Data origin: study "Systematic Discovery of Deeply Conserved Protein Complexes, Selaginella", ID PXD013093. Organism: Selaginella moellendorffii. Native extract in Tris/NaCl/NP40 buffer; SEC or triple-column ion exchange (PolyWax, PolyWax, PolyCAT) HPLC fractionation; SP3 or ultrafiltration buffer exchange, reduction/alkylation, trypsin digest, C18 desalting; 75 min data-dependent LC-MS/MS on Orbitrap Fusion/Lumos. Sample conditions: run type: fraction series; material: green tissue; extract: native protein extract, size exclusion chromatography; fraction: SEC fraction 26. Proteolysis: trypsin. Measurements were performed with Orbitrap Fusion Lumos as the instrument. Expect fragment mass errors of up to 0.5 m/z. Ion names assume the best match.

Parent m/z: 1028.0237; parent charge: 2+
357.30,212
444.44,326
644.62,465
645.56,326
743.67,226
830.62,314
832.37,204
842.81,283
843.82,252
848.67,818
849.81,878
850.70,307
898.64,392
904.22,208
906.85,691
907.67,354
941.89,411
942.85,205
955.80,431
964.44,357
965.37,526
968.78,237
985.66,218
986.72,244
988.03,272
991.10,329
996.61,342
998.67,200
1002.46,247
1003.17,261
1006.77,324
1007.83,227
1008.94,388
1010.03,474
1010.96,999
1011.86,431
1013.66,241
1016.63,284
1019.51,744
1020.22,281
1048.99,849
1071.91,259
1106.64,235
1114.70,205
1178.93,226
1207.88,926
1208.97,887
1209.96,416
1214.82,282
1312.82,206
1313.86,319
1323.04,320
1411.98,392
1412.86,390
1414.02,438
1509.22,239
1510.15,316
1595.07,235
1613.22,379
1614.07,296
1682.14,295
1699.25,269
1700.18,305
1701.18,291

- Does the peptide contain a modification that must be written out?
  No, none to report.

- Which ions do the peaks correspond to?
  357.30: y3, 444.44: y4, 644.62: y6, 743.67: y7, 842.81: y8, 941.89: y9, 1207.88: y11, 1323.04: y12, 1509.22: y13, 906.85: y16^2, 964.44: y17^2, 848.67: b7, 985.66: b8, 1114.70: b9, 1312.82: b11, 1411.98: b12, 1699.25: b15, 898.64: b16^2, 830.62: b7-18, 968.78: b8-17, 1595.07: b14-17, 1682.14: b15-17, 1019.51: precursor-18^2, 942.85: y9 iso1, 1208.97: y11 iso1, 1412.86: b12 iso1, 1700.18: b15 iso1

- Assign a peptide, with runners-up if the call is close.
  KDDSTWDHEVVVTVSPLK [99%]